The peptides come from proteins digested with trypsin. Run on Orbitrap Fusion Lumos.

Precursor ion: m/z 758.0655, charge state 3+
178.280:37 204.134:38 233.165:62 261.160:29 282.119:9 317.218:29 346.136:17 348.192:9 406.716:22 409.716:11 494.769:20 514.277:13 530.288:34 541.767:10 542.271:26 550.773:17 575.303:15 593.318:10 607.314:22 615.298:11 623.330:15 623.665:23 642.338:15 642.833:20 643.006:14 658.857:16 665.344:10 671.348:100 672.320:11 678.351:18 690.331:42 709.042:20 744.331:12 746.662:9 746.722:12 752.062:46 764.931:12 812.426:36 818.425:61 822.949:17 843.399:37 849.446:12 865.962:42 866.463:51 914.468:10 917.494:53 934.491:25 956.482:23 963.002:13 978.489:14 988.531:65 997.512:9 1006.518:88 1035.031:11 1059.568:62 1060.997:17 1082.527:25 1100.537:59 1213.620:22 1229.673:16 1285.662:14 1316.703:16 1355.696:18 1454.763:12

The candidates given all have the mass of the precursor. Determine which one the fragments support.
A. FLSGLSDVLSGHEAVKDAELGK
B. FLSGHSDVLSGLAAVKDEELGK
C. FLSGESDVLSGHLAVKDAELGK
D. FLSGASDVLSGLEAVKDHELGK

Result: B, FLSGHSDVLSGLAAVKDEELGK. Match counts for b and y ions: 13 for A, 36 for B, 10 for C and 9 for D.

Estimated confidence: 99%
Peaks accounted for:
  204.13 y2
  233.17 a2
  261.16 b2
  282.12 int SGH
  317.22 y3
  348.19 b3
  409.72 y7^2
  494.77 y9^2
  514.28 a5
  530.29 y10^2
  541.77 b11-H2O^2
  542.27 b5
  550.77 b11^2
  575.30 y5
  607.31 b12^2
  642.34 y19^3
  642.83 b13^2
  658.86 y13^2
  671.35 y20^3
  672.32 y6-H2O
  678.35 b14^2
  690.33 y6
  709.04 y21^3
  744.33 b7
  752.06 parent-H2O^3
  764.93 y15^2
  818.43 y7
  843.40 b8
  849.45 b17^2
  865.96 y17^2
  866.46 y17^2 13C
  917.49 y8
  934.49 y18^2
  956.48 b9
  963.00 y19^2
  978.49 b19^2
  988.53 y9
  997.51 y20-H2O^2
  1006.52 y20^2
  1035.03 b20^2
  1059.57 y10
  1082.53 b11-H2O
  1100.54 b11
  1213.62 b12
  1229.67 y12
  1316.70 y13
  1355.70 b14
  1454.76 b15